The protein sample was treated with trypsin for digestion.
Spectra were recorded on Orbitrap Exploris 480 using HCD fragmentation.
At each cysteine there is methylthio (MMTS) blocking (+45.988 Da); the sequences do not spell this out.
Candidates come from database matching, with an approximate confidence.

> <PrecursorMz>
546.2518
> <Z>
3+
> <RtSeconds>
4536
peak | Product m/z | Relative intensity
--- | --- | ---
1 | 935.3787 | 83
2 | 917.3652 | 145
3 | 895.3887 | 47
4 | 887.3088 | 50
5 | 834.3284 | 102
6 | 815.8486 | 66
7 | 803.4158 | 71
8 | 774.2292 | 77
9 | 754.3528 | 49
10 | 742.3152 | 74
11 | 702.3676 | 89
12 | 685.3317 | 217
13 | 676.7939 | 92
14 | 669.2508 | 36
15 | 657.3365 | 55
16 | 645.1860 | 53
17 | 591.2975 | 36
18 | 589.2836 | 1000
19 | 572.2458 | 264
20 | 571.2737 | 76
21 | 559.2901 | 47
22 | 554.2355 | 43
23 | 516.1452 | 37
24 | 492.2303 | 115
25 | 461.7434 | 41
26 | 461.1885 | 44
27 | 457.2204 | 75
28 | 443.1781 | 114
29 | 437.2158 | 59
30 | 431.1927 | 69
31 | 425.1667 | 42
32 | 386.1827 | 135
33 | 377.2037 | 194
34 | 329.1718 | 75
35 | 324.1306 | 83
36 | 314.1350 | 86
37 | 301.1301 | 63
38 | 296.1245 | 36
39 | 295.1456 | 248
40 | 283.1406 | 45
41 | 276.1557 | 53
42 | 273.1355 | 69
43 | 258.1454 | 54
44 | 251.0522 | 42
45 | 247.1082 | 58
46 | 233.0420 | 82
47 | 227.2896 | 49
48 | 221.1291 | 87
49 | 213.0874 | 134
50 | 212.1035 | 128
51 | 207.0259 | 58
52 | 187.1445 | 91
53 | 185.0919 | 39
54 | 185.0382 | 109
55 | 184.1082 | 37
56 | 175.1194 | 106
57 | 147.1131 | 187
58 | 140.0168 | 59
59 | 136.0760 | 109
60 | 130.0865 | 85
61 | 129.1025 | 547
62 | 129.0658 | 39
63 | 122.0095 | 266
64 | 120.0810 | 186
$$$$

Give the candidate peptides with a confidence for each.
- TFHADICTLPDTEK (prob. 0.99)

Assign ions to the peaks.
589.2836 y5
129.1025 y1-H2O
572.2458 b5
295.1456 y5²⁺
685.3317 b6
377.2037 y3
147.1131 y1
120.0810 immonium F
917.3652 b8-H2O
386.1827 b3
213.0874 int(PD)
492.2303 y4
443.1781 int(PDTE)
834.3284 b7
702.3676 y6
221.1291 a2
314.1350 int(PDT)
130.0865 y1-NH3
935.3787 b8
324.1306 int(HAD)
233.0420 int(CT-H2O)
571.2737 y5-H2O
457.2204 b4
803.4158 y7
437.2158 int(HADI)
657.3365 a6
258.1454 y2-H2O
276.1557 y2
461.1885 int(CTLP)
554.2355 b5-H2O
251.0522 int(CT)
185.0919 int(PD-CO)
296.1245 int(PDT-H2O)

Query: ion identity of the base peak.
m/z 589.2836 = y5; the last 5 residues (PDTEK), charge 1+.

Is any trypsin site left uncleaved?
No missed sites.

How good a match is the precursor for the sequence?
Theoretical m/z = 546.2497, thus error = +3.8 ppm.

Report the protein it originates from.
Albumin (ALB, P02769, Bos taurus), residues 531 to 544.